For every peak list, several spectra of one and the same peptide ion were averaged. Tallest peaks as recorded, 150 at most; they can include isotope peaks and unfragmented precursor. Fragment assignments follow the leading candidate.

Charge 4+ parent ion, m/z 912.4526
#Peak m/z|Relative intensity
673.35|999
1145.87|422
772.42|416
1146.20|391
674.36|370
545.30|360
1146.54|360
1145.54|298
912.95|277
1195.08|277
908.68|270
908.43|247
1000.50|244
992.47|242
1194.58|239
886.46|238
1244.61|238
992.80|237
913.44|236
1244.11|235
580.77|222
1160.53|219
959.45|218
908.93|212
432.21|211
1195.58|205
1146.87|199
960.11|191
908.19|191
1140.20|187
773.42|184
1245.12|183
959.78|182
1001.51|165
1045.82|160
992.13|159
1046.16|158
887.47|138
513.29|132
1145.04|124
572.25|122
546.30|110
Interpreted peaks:
- 432.21: y3
- 545.30: y4
- 673.35: y5
- 772.42: y6
- 886.46: y7
- 1000.50: y8
- 1160.53: y9
- 580.77: y9 2+
- 1145.54: y30 3+
- 513.29: b5
- 1145.04: b21 2+
- 1194.58: b22 2+
- 1244.11: b23 2+
- 992.13: b27 3+
- 572.25: y9-NH3 2+
- 908.19: p-NH3 4+
- 546.30: y4 iso1
- 674.36: y5 iso1
- 773.42: y6 iso1
- 887.47: y7 iso1
- 908.43: p-NH3 4+ iso1
- 908.68: p-NH3 4+ iso2
- 908.93: p-NH3 4+ iso3
- 992.47: b27 3+ iso1
- 992.80: b27 3+ iso2
- 1001.51: y8 iso1
- 1145.87: y30 3+ iso1
- 1146.20: y30 3+ iso2
- 1146.54: y30 3+ iso3
- 1195.08: b22 2+ iso1
- 1195.58: b22 2+ iso2
- 1244.61: b23 2+ iso1
- 1245.12: b23 2+ iso2
Putative peptide: IVNSVVMNHVVIEDGC[Carbamidomethyl]HIQGSVVC[Carbamidomethyl]NNVQLQER
Posterior probability: 0.90
Formula: C152H252N48O50S3
Intensity explained: 83%
Bonds covered: 11 of 31
Stretches of unproven order: I1-V2, N3-V5, V6-S21, Q30-R32

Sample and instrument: Source species: Zea mays. Ions fragmented via CID.